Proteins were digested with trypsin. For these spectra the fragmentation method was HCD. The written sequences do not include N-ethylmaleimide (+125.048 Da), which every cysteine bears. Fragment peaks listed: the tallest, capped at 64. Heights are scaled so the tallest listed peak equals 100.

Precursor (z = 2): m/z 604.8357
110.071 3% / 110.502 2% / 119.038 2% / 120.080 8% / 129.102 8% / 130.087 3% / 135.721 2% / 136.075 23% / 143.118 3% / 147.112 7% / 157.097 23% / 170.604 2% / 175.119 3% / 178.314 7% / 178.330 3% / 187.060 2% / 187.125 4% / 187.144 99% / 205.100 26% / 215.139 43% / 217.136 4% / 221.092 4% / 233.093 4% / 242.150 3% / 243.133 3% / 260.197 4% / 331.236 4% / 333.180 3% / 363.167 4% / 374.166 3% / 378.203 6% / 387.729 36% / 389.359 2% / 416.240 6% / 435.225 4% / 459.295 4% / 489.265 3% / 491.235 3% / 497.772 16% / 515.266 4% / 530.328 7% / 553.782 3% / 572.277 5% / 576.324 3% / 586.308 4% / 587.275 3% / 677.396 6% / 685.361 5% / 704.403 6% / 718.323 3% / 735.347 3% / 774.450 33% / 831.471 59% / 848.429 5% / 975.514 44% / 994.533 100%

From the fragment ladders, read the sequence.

With m/z 604.8357 and charge 2+, the precursor has a neutral mass of 1207.657 Da.

y ladder, starting at 19.018 for water plus a proton, read from the C-terminus:
y1 147.112: +128.094 = K
y2 260.197: +113.085 = L/I
y3 331.236: +71.039 = A
y4 459.295: +128.059 = Q
y5 530.328: +71.033 = A
y6 677.396: +147.068 = F
y7 774.450: +97.054 = P
y8 831.471: +57.021 = G
y9 994.533: +163.062 = Y
Between the last y ion and the whole peptide (MH+): 214.13 = possibly L/I + T (order not shown)

Take a proton (1.007) as the start and read the b series from the N-terminus:
b2 215.139: +214.132 = possibly L/I + T (order not shown)
b3 378.203: +163.064 = Y
b4 435.225: +57.022 = G

Together the steps give [214.132 Da]YGPFAQALK, with each open stretch written as its mass. I and L are not distinguished.

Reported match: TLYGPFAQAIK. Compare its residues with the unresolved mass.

TL accounts for the 214.132 gap (calc. 214.132).
Total: 1207.660 Da calculated, 1207.657 Da from the precursor.

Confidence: very strong, 99%
Peak labels:
m/z 147.112: y1
m/z 260.197: y2
m/z 331.236: y3
m/z 459.295: y4
m/z 530.328: y5
m/z 677.396: y6
m/z 774.450: y7
m/z 387.729: y7(2+)
m/z 831.471: y8
m/z 416.240: y8(2+)
m/z 994.533: y9
m/z 497.772: y9(2+)
m/z 215.139: b2
m/z 378.203: b3
m/z 435.225: b4
m/z 129.102: y1-H2O
m/z 130.087: y1-NH3
m/z 187.144: a2
m/z 221.092: YG internal
m/z 120.080: imm F
m/z 136.075: imm Y